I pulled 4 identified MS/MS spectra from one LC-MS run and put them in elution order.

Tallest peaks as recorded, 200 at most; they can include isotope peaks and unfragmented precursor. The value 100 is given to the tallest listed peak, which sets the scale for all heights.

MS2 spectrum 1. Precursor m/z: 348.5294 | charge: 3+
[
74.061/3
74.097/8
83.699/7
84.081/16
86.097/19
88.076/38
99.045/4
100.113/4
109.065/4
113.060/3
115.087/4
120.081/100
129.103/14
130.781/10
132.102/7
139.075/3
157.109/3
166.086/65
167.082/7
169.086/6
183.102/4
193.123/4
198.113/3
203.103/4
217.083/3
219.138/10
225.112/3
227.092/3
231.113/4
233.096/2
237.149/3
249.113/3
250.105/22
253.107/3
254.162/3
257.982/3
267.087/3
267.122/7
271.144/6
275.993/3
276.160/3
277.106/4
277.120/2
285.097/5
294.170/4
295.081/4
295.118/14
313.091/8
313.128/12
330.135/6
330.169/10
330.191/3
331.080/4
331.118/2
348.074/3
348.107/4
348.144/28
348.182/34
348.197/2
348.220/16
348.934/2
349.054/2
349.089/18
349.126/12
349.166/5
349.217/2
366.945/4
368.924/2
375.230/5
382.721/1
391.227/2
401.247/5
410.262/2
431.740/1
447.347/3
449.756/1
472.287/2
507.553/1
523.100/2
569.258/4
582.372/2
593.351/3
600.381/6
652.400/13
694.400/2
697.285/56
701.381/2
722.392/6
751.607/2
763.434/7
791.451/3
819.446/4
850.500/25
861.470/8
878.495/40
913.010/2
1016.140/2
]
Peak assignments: y1 (166.086) | b2 (254.162) | b3 (410.262) | b6 (652.400) | b7^2 (375.230) | b8 (878.495) | y2-18 (277.120) | b8-17 (861.470) | a8 (850.500) | internal PRKGGP (593.351) | immonium K-17 (84.081) | immonium F (120.081)
Sequence: RPRKGGPEF (almost certain)

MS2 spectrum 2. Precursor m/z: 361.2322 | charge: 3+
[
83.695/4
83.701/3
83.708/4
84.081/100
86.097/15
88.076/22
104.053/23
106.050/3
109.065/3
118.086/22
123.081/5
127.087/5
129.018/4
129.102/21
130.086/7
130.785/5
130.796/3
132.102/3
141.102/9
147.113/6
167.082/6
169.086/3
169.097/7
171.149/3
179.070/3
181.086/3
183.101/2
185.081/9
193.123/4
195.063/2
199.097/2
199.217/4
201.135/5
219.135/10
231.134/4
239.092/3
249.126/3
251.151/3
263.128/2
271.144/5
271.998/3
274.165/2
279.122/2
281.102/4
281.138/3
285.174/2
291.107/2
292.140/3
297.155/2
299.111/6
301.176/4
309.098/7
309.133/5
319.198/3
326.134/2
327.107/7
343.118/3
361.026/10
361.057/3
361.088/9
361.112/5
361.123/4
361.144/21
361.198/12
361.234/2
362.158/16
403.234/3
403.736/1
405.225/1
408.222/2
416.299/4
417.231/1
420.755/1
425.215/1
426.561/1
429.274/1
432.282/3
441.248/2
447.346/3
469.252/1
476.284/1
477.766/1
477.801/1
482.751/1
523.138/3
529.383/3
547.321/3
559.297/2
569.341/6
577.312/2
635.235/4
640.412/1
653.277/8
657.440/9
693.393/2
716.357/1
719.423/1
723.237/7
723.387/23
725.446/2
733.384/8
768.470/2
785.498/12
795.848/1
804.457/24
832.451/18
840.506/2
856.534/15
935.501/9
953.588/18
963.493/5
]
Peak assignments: y1 (132.102) | y3 (416.299) | y4 (529.383) | y5 (657.440) | y6 (785.498) | y7 (856.534) | y8 (953.588) | y5-17 (640.412) | y6-17 (768.470) | b4-17 (408.222) | b7-17^2 (403.234) | precursor^3 (361.234) | immonium K-17 (84.081) | immonium L/I (86.097) | b7-17^2 M+1 (403.736)
Sequence: KPAQQLRKL (highly likely)

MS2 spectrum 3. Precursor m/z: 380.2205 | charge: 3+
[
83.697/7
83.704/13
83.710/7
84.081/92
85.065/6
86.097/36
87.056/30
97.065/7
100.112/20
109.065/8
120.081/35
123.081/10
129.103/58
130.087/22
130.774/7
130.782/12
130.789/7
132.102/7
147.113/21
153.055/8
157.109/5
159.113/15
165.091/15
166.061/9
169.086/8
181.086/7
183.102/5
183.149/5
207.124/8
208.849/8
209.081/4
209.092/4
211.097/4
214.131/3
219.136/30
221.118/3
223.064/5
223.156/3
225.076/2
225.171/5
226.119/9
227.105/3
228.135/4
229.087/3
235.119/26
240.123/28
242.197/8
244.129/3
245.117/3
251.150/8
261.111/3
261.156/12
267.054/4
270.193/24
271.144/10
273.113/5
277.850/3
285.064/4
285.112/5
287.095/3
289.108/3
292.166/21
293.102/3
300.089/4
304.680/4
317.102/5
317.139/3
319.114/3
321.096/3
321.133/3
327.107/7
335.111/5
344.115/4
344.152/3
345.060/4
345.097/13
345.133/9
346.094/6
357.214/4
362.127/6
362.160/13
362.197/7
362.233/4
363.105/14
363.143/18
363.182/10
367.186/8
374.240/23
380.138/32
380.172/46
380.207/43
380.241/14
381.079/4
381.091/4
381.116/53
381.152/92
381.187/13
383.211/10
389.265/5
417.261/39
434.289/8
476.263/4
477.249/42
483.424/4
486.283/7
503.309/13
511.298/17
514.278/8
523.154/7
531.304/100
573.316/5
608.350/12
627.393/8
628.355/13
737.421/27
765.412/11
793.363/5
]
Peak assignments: y1 (147.113) | y2 (261.156) | y3 (374.240) | y4 (511.298) | y5 (608.350) | y5^2 (304.680) | b2 (270.193) | b3 (417.261) | b4 (531.304) | b5 (628.355) | b6 (765.412) | b6^2 (383.211) | y1-18 (129.103) | y1-17 (130.087) | y2-17 (244.129) | y3-17 (357.214) | b4-17 (514.278) | a2 (242.197) | a3 (389.265) | a4 (503.309) | a6 (737.421) | immonium K-17 (84.081) | immonium L/I (86.097) | immonium N (87.056) | immonium F (120.081)
Sequence: RIFNPHLNK (almost certain)

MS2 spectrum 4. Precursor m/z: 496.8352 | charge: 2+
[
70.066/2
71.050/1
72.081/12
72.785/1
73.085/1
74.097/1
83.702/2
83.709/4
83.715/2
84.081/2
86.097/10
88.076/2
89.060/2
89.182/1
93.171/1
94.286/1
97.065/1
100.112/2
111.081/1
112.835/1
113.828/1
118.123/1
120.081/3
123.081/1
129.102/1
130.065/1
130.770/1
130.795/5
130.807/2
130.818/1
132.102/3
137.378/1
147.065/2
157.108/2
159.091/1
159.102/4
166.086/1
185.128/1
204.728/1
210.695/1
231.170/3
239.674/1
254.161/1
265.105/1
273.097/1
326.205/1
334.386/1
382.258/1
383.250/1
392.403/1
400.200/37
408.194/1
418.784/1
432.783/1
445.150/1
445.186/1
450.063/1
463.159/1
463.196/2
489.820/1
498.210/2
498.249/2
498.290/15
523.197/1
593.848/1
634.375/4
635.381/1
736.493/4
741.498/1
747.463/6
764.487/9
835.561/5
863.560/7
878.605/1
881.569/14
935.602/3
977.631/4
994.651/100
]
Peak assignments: y1 (132.102) | y2 (231.170) | y8^2 (418.784) | b2 (254.161) | b3 (382.258) | immonium P (70.066) | immonium V (72.081) | immonium K-17 (84.081) | immonium L/I (86.097) | immonium V M+1 (73.085)
Sequence: RPKLAPVVI (highly likely)

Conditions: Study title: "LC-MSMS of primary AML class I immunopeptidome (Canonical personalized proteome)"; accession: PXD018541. The sample is from Homo sapiens. Recorded for this sample: material: leukemic blasts; clinical group: acute myeloid leukemia; extract: MHC class I peptides. The spectra come from peptides that were not subjected to protease digestion. Note that the instrument was Q Exactive HF.